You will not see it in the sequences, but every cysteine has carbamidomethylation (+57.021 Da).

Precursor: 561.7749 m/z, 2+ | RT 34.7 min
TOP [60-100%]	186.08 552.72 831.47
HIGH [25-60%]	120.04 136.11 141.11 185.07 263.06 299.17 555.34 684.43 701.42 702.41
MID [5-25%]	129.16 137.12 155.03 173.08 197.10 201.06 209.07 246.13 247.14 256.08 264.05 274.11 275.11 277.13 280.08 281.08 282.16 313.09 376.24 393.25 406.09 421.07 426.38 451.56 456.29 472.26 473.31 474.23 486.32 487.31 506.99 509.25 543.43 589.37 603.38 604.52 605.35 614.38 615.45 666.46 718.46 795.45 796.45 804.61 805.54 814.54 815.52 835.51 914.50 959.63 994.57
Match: QYFEEIQR(+10.01)
Chance of being right: 0.99
Mods: a heavy SILAC label on R8; Chemical formula: C44[13C]6H73N9[15N]4O16; Mass error: -2.5 ppm; Matched intensity: 30%; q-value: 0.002; From protein: Nuclear receptor coactivator 5 (NCOA5, Q9HCD5); Residues: 183-190; Taxon: Homo sapiens
Fragment assignments: 831.47 -> y6; 552.72 -> precursor-18(2+); 684.43 -> y5; 120.04 -> imm(F); 555.34 -> y4; 136.11 -> imm(Y); 185.07 -> y1; 274.11 -> b2-18; 426.38 -> y3; 994.57 -> y7; 421.07 -> b3-18; 313.09 -> y2

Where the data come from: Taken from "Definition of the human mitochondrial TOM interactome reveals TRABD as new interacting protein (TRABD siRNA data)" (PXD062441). Taxon: Homo sapiens. The study maps the human mitochondrial TOM complex interactome and identifies TRABD as a new interactor. In this dataset, HEK293 cells were treated with TRABD siRNA or non-targeting siRNA, SILAC labelled, and lysates were mixed to measure the effect of TRABD knockdown on the cellular proteome, in four biological replicates with a label switch. The sample: strain: HEK293 Flp-In T-REx; material: whole cell lysate; medium: SILAC DMEM high glucose with 10% dialyzed FBS; time: 72 h after siRNA transfection; silac mix: TRABD siRNA versus non-targeting siRNA. Cleaved with trypsin. The peptide ions were fragmented by HCD; the mass spectrometer was Orbitrap Ascend. Fragment m/z values are accurate only to about 0.5.